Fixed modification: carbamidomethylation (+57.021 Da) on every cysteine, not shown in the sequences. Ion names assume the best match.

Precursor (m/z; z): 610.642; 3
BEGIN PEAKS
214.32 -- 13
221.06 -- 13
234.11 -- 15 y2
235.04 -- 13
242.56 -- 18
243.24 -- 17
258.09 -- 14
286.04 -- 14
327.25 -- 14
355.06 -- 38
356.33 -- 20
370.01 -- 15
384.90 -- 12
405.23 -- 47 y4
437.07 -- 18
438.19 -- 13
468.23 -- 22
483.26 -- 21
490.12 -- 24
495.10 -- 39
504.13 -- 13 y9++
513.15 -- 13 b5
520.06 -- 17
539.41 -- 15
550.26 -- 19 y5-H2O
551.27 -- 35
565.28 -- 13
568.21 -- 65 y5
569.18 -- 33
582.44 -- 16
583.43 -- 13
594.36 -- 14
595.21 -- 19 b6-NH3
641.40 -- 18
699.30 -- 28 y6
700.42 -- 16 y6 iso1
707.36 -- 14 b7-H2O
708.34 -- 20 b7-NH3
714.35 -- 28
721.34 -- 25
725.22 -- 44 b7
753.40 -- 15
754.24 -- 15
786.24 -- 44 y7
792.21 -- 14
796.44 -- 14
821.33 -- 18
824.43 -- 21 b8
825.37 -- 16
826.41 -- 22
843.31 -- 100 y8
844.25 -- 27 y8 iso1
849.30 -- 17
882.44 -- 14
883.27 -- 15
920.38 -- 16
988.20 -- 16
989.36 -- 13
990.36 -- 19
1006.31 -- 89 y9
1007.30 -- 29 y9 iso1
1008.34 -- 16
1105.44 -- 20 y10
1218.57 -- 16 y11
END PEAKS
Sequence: LENGVVLVYGSMYGNSK
Confidence: 0.99
Not ruled out: nothing close
Mods: none; Chemical formula: C81H128N20O26S; Monoisotopic mass: 1828.9029 Da; Bond coverage: 10 of 16; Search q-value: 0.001; Precursor neutral mass: 1828.904 Da; Order not shown by the fragments: L1-V5, G14-N15, S16-K17

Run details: In terms of species, the sample is from Filifactor alocis. Sample details: material: cells; medium: fastidious anaerobe agar; time: 3 days; extract: tryptic digest (PreOmics iST). Proteins were digested with trypsin. Precursors were fragmented using HCD; instrument: Orbitrap Fusion. Fragments were measured at unit resolution, so match them within 0.5 m/z.